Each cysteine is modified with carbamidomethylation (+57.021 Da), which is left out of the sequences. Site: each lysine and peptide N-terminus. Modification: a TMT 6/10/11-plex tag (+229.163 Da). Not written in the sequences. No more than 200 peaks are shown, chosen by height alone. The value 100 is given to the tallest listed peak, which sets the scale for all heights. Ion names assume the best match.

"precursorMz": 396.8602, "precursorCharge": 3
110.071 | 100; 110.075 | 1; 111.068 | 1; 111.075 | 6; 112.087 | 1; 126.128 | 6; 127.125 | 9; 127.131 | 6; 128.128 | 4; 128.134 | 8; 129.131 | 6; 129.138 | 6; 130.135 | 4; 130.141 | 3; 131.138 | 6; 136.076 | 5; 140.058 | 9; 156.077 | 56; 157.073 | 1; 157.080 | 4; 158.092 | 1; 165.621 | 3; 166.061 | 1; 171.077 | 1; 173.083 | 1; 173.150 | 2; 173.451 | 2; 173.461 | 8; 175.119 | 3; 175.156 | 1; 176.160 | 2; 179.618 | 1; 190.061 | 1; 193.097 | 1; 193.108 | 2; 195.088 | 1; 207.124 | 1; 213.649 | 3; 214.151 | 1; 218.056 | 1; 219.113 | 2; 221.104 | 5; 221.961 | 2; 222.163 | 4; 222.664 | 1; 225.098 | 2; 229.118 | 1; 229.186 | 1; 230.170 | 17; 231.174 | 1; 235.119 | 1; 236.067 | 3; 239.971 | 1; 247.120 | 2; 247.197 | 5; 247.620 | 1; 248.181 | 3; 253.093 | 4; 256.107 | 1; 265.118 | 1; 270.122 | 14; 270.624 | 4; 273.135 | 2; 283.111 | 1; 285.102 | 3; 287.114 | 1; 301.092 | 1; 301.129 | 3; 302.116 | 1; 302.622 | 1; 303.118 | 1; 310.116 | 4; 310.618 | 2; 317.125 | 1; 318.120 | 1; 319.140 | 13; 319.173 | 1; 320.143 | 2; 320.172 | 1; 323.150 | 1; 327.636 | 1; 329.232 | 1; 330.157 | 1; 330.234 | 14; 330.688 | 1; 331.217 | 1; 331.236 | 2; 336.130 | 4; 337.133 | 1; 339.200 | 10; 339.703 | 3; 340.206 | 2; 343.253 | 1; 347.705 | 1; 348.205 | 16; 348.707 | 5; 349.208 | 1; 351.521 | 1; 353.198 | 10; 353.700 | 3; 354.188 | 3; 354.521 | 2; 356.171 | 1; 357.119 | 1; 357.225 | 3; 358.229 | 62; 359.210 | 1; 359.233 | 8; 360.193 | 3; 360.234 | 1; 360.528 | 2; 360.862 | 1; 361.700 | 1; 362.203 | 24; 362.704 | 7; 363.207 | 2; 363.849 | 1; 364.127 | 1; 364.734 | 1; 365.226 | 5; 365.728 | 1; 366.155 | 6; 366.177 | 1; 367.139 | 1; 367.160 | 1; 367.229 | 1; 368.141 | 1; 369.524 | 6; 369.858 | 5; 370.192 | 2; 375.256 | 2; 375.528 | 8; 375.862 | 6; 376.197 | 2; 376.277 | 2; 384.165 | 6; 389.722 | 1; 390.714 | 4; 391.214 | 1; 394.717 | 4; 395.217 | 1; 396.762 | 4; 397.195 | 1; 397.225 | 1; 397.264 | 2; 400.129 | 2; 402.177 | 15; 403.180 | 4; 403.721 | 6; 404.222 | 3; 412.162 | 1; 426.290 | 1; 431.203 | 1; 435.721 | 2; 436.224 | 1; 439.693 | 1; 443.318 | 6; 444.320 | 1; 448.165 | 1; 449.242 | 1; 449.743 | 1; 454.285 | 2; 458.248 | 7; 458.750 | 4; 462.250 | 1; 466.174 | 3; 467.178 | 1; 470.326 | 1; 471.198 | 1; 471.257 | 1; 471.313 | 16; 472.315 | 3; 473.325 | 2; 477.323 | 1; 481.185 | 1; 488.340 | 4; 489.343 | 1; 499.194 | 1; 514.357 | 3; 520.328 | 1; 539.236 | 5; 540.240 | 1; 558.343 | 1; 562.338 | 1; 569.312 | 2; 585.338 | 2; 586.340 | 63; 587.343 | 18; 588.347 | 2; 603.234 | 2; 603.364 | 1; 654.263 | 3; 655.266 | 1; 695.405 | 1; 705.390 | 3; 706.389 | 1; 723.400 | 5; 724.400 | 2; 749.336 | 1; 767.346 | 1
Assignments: 110.071 is H immonium; 111.075 is H immonium isotope; 126.128 is reporter ion; 127.125 is reporter ion; 127.131 is reporter ion; 128.128 is reporter ion; 128.134 is reporter ion; 129.131 is reporter ion; 129.138 is reporter ion; 130.135 is reporter ion; 130.141 is reporter ion; 131.138 is reporter ion; 136.076 is Y immonium; 156.077 is y1; 157.080 is y1 isotope; 225.098 is int(DH-CO); 229.118 is int(ID); 230.170 is cleaved tag; 231.174 is cleaved tag isotope; 253.093 is int(DH); 285.102 is int(HM[+15.9949]); 301.129 is y2-H2O; 319.140 is y2; 320.143 is y2 isotope; 330.234 is a1; 331.236 is a1 isotope; 353.198 is b4-H2O++; 353.700 is b4-H2O++ isotope; 358.229 is b1; 359.233 is b1 isotope; 360.234 is b1 2nd isotope; 362.203 is b4++; 362.704 is b4++ isotope; 363.207 is b4++ 2nd isotope; 366.177 is int(IDH); 375.528 is precursor-CH4SO+++; 375.862 is precursor-CH4SO+++ isotope; 376.197 is precursor-CH4SO+++ 2nd isotope; 400.129 is int(DHM[+15.9949]); 402.177 is y3-CH4SO; 403.180 is y3-CH4SO isotope; 435.721 is b5++; 436.224 is b5++ isotope; 443.318 is a2; 444.320 is a2 isotope; 448.165 is y3-H2O; 454.285 is b2-NH3; 466.174 is y3; 467.178 is y3 isotope; 471.313 is b2; 472.315 is b2 isotope; 539.236 is y4-CH4SO; 540.240 is y4-CH4SO isotope; 558.343 is a3; 569.312 is b3-NH3; 586.340 is b3; 587.343 is b3 isotope; 588.347 is b3 2nd isotope; 603.234 is y4; 654.263 is y5-CH4SO; 655.266 is y5-CH4SO isotope; 695.405 is a4; 705.390 is b4-H2O; 706.389 is b4-H2O isotope; 723.400 is b4; 724.400 is b4 isotope; 767.346 is y6-CH4SO
Putative IDs:
#1 QIDHM[+15.9949]YH (firm, 99%)
Modified residues: oxidation on M5 | Mass error: -0.7 ppm | Matched intensity: 67% | Cleavages seen: 6 of 6 | Measured neutral mass: 1187.559 Da | Residues whose order the peaks leave open: none

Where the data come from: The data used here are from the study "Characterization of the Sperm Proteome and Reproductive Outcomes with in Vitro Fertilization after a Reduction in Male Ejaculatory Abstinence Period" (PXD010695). The analysed material came from Homo sapiens. Sample details: material: sperm from semen; clinical group: normal. Proteins were digested with trypsin. Setup: Orbitrap Fusion, HCD.